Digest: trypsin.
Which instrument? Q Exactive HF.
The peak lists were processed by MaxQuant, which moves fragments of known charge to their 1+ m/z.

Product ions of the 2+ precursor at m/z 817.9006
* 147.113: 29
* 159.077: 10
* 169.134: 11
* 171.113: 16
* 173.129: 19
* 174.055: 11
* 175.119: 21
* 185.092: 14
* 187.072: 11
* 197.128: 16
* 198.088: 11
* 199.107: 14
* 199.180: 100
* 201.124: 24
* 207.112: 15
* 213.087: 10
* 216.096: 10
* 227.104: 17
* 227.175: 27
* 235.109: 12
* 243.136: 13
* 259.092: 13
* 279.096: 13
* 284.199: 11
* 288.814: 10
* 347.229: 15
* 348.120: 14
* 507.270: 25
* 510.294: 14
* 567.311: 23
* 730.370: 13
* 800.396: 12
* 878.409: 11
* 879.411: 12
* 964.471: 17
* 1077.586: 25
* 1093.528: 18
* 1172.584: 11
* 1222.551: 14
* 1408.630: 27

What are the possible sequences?
* LLGEEEFSYGYSLK (very strong)

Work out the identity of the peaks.
147.11 -> y1; 159.08 -> int GE-28; 171.11 -> int LG; 173.13 -> int SL-28; 187.07 -> int GE; 199.18 -> a2; 201.12 -> int SL; 207.11 -> int FS-28; 227.18 -> b2; 235.11 -> int FS; 259.09 -> int EE; 284.20 -> b3; 347.23 -> y3; 510.29 -> y4; 567.31 -> y5; 730.37 -> y6; 800.40 -> b7-18; 964.47 -> y8; 1093.53 -> y9; 1222.55 -> y10; 1408.63 -> y12

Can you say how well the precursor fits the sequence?
Calculated m/z: 817.9011; error: -0.6 ppm.

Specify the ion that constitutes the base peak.
The peak at m/z 199.180 is assigned to a2, which represents the first 2 residues (LL), charge 1+, minus CO.